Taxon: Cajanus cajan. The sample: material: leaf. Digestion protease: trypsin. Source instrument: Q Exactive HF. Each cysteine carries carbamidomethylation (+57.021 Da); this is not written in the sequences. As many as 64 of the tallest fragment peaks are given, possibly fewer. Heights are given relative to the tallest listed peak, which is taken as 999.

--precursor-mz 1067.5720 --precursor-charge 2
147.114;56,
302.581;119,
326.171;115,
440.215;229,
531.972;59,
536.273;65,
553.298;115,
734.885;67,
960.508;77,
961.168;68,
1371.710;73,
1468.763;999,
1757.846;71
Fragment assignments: 1371.710 = y11, 1468.763 = y12, 734.885 = y12^2+, 440.215 = b4, 553.298 = b5, 536.273 = b5-NH3, 326.171 = internal-PLD
Interpretation: NPLDLLPPSPMILDEWKR
Assignment confidence: low, 60%